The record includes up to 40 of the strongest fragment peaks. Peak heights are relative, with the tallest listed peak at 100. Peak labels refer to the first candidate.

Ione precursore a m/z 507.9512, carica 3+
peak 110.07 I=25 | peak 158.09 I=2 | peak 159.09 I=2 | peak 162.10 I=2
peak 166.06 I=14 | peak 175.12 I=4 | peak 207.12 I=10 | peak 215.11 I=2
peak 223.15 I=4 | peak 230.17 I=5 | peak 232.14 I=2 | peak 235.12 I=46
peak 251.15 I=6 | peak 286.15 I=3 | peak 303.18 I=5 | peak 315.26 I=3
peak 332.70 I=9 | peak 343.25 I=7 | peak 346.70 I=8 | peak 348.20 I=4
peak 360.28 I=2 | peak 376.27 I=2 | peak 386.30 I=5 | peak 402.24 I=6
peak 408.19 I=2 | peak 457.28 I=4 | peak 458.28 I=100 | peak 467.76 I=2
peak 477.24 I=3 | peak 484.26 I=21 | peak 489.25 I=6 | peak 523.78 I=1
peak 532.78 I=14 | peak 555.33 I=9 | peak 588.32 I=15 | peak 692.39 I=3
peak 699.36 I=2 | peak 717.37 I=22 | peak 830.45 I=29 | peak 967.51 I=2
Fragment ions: 175.12 y1 | 232.14 y2 | 303.18 y3 | 402.24 y4 | 588.32 y5 | 717.37 y6 | 830.45 y7 | 967.51 y8 | 484.26 y8^2 | 532.78 y9^2 | 343.25 b1 | 458.28 b2 | 555.33 b3 | 692.39 b4 | 346.70 b4^2 | 467.76 b6^2 | 158.09 y1-NH3 | 215.11 y2-NH3 | 286.15 y3-NH3 | 699.36 y6-H2O | 523.78 y9-H2O^2 | 315.26 a1 | 207.12 internal-PH-CO | 223.15 internal-HL-CO | 235.12 internal-PH | 251.15 internal-HL | 348.20 internal-PHL | 477.24 internal-PHLE | 110.07 imm. H | 159.09 imm. W | 230.17 whole tag
ID: (tmt)-LDPHLEWVAGR (confidence 0.99)
Formula: C67[13C]4H109N18[15N]O18
Calculated monoisotopic mass: 1520.8303 Da
Precursor error: +1.0 ppm
Explained intensity: 89%
Bonds covered: 10 of 10
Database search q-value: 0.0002
Precursor neutral mass: 1520.832 Da
Stretches of unproven order: none

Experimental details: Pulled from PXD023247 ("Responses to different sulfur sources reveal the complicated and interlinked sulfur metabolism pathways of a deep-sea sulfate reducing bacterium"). Sample origin: Oceanidesulfovibrio marinus. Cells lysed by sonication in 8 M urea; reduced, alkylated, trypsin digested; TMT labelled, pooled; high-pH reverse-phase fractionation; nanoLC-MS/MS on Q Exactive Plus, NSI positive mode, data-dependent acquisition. The sample: run type: fraction series; strain: CS1; material: cells. enzyme=trypsin. The mass spectrometer used was Q Exactive Plus, with HCD as the fragmentation method.